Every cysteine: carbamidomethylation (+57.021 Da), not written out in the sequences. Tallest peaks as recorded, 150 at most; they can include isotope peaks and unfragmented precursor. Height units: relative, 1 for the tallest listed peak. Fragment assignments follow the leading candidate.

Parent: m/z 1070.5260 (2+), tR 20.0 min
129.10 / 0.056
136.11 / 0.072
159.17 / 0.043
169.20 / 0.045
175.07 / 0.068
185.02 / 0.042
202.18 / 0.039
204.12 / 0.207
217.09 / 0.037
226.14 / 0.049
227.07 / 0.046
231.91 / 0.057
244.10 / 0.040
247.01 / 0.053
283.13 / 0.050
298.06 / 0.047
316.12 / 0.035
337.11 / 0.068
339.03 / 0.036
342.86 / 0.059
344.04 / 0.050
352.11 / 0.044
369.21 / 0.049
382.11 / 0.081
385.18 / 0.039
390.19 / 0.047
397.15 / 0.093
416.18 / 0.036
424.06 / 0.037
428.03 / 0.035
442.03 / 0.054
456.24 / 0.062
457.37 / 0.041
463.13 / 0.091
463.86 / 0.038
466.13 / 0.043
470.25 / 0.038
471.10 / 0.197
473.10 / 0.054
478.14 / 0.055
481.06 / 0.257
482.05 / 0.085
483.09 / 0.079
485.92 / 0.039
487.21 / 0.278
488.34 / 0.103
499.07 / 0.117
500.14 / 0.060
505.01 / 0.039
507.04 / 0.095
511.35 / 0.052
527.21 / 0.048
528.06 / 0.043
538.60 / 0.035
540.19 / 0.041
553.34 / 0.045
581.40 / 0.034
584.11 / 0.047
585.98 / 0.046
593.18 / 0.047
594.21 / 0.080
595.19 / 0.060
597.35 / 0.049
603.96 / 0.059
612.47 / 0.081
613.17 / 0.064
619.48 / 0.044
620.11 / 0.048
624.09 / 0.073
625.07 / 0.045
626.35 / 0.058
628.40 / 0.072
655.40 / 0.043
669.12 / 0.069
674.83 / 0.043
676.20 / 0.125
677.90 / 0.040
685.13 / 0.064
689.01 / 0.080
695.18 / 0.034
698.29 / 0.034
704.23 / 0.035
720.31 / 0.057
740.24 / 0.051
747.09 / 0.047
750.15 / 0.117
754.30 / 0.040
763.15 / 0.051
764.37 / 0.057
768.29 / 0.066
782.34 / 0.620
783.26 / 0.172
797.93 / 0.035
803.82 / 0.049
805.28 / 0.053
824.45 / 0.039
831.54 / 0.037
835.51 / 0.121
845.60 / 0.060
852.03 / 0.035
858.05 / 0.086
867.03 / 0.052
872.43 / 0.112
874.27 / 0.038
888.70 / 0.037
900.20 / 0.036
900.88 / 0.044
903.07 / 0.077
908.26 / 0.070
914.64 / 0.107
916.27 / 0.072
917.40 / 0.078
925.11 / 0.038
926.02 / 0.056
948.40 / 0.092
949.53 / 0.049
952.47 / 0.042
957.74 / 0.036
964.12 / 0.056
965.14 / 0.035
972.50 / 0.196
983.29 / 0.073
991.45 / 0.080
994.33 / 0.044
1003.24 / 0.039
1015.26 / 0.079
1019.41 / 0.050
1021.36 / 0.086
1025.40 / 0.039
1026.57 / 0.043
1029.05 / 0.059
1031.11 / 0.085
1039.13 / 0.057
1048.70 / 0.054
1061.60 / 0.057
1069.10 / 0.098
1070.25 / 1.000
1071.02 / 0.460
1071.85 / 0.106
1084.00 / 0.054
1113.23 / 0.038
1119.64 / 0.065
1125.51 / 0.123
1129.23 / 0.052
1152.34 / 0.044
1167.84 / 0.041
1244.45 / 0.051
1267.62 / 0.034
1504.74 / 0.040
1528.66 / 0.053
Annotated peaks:
  204.12 y(2)+
  390.19 y(4)+
  487.21 y(5)+
  782.34 y(8)+
  1125.51 y(12)+
  1528.66 y(16)+
  499.07 b(8)+
  669.12 b(10)+
  768.29 b(11)+
  1015.26 b(13)+
  129.10 y(1)-H2O+
  470.25 y(5)-NH3+
  764.37 y(8)-H2O+
  1267.62 y(13)-H2O+
  382.11 b(7)-H2O+
  481.06 b(8)-H2O+
  594.21 b(9)-H2O+
  471.10 a(8)+
  740.24 a(11)+
  1061.60 prec-H2O++
  482.05 b(8)-H2O+ 13C
  488.34 y(5)+ 13C
  783.26 y(8)+ 13C
What it could be:
1. GGGGGGGVIGVSCGGQTPPTPSVGK	confident, 99%
Molecular formula: C88H146N28O32S; Precursor error: -0.2 ppm; Bonds covered: 9 of 24; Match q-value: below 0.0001; Precursor neutral mass: 2139.037 Da

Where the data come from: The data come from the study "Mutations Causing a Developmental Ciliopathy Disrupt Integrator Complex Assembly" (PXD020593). The study covers Drosophila melanogaster and Homo sapiens. Sample conditions: strain: S2. The digest was prepared with trypsin. The mass spectrometer was Orbitrap Fusion. Fragment masses are of low resolution, good to about 0.5 m/z.